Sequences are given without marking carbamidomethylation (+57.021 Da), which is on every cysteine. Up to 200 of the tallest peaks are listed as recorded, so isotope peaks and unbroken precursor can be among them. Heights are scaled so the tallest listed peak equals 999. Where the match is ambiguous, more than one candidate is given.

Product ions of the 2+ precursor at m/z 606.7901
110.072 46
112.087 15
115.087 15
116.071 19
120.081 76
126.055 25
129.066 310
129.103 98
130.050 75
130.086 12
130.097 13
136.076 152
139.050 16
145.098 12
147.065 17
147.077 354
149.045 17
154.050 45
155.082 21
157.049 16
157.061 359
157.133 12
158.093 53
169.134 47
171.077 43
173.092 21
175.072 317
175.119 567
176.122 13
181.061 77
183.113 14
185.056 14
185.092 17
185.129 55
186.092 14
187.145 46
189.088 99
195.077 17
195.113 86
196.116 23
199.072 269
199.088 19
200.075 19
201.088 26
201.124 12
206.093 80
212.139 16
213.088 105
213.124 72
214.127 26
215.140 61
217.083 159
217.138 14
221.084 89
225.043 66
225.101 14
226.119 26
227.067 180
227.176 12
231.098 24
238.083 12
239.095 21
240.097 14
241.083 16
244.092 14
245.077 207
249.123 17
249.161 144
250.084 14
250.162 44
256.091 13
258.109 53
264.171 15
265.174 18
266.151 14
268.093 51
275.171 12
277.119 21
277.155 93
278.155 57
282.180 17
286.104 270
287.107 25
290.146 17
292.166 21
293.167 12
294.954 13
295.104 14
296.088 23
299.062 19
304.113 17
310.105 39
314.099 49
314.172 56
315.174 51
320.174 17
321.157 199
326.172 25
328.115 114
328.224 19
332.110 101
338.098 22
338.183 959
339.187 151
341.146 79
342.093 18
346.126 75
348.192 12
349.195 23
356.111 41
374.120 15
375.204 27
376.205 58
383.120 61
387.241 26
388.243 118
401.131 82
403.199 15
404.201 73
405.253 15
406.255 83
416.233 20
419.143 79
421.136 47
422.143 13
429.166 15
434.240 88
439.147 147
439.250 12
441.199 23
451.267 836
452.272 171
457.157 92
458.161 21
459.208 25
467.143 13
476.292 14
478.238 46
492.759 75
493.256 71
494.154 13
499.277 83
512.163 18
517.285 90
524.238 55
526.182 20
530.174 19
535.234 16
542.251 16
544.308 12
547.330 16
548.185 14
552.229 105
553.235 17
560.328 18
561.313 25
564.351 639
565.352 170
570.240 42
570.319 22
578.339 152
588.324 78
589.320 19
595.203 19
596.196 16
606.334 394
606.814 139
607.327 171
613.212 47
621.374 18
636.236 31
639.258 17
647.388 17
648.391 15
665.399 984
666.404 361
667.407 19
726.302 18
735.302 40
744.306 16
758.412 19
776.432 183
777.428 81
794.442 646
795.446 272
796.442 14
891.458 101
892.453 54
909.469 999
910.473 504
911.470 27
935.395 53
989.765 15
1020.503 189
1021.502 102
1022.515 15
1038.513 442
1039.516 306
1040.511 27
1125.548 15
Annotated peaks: y1 +R at 175.119; y2 +Y at 338.183; y3 +I at 451.267; y4 +L at 564.351; y5 +T at 665.399; y6 +E at 794.442; y7 +D at 909.469; y8 +E at 1038.513; y9 +S at 1125.548; b2 +SS at 175.072; b3 +E at 304.113; b4 +D at 419.143; b5 +E at 548.185; y1-NH3 at 158.093; y2-H2O at 320.174; y2-NH3 at 321.157; y3-NH3 at 434.240; y4-NH3 at 547.330; y5-H2O at 647.388; y6-H2O at 776.432; y7-H2O at 891.458; y8-H2O at 1020.503; b2-H2O at 157.061; b3-H2O at 286.104; b4-H2O at 401.131; b5-H2O at 530.174; b7-H2O at 744.306; a2 at 147.077; internal TL-CO at 187.145; internal SE-CO at 189.088; internal SE-H2O at 199.072; internal ET-H2O at 213.088; internal TL at 215.140; internal SE at 217.083; internal ED-H2O at 227.067; internal LI at 227.176; internal ET at 231.098; internal ED at 245.077; internal IY-CO at 249.161; internal IY at 277.155; internal SED-H2O at 314.099; internal DET-H2O at 328.115; internal TLI at 328.224; internal SED at 332.110; internal DET at 346.126; internal EDE-H2O at 356.111; internal EDE at 374.120; internal DETL at 459.208; immonium R-NH3 at 112.087; immonium Y at 136.076; y1+i at 176.122; internal SE-H2O+i at 200.075; internal IY-CO+i at 250.162; b3-H2O+i at 287.107; y2+i at 339.187; y3+i at 452.272; y4+i at 565.352; y5+i at 666.404; y5+2i at 667.407; y6-H2O+i at 777.428; y6+i at 795.446; y6+2i at 796.442; y7-H2O+i at 892.453; y7+i at 910.473; y7+2i at 911.470; y8-H2O+i at 1021.502; y8+i at 1039.516; y8+2i at 1040.511
Proposed peptide: SSEDETLIYR (prob. 99%)
Mods: none | Molecular formula: C51H81N13O21 | Theoretical neutral mass: 1211.5670 Da | Error: -1.1 ppm | Share of listed intensity explained: 70% | Cleavages seen: 9 of 9 | From protein: Leucine-rich repeat and fibronectin type-III domain-containing protein 4 (LRFN4, Q6PJG9) | Residues: 441-450 | Species: Homo sapiens | Observed mass: 1211.566 Da | Residues the ladder does not order: none

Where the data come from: The sample was prepared from Homo sapiens. Fragmented by HCD.